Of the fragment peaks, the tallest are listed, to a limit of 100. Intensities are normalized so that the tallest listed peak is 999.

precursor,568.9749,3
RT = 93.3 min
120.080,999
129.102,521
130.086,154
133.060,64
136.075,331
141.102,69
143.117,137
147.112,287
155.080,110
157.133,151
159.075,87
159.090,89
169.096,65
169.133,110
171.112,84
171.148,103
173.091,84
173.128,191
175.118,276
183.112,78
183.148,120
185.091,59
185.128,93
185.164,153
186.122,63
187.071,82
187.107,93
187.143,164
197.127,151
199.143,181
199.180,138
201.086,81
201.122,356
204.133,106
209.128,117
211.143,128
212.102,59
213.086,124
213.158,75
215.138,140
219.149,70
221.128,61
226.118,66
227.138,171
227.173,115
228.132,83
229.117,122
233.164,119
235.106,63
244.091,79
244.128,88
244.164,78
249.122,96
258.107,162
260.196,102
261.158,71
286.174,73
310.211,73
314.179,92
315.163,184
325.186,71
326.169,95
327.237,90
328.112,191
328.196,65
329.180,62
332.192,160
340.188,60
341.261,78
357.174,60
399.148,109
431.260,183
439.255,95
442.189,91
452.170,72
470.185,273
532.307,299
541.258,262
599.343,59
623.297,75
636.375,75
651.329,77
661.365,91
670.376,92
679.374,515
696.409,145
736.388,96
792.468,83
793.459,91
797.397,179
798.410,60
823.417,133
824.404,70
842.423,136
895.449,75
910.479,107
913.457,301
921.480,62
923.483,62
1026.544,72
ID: KDLLEAN[Deamidated]GAIFTVQGK
Reliability: almost certain
Mods: deamidation on N7
Error: -3.8 ppm
Neutral mass: 1703.903 Da
What each peak is: 120.080 is imm(F); 129.102 is y1-18; 130.086 is y1-17; 147.112 is y1; 186.122 is y2-18; 187.107 is y2-17; 204.133 is y2; 226.118 is b2-18; 227.138 is b4-17^2; 244.091 is int AN[Deamidated]G; 244.128 is b2; 314.179 is y3-18; 315.163 is y3-17; 329.180 is int TVQ; 332.192 is y3; 340.188 is y6^2; 357.174 is int N[Deamidated]GAI; 431.260 is y4; 532.307 is y5; 599.343 is b5; 661.365 is y6-18; 670.376 is b6; 679.374 is y6; 824.404 is b8-18; 842.423 is b8; 895.449 is b9-18; 913.457 is b9; 1026.544 is b10

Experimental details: The peptides come from proteins digested with trypsin. The instrument was Q Exactive Plus, and the fragmentation method was HCD.